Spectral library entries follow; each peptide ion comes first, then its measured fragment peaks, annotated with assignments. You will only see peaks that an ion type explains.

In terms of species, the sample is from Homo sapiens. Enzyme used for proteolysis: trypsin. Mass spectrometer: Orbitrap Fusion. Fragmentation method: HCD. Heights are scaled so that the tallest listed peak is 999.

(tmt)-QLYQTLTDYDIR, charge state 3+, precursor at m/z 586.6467
136.0753 758 Y immonium
158.0923 58 y1-NH3
175.1184 286 y1
187.1434 94 int(TL-CO)
189.0862 18 int(TD-CO)
201.1218 29 int(DI-CO)
215.1382 40 int(TL)
217.0818 46 int(TD)
229.1183 17 int(DI)
230.1696 162 whole tag
271.1755 67 y2-NH3
279.0967 39 int(DY)
288.2021 999 y2
292.1278 29 int(YQ)
330.2318 102 a1
358.2273 535 b1
386.2021 34 y3-NH3
394.1224 31 int(DYD)
403.2308 27 y3
443.3181 85 a2
471.3116 862 b2
495.1717 29 int(TDYD)
549.2704 26 y4-NH3
566.2916 197 y4
606.3793 98 a3
634.3750 447 b3
681.3237 126 y5
734.4403 34 a4
762.4322 205 b4
782.3675 262 y6
835.4873 24 a5
845.4721 108 b5-H2O
863.4786 77 b5
895.4551 86 y7
978.4869 26 y8-H2O
996.4918 86 y8
Assignment confidence: almost certain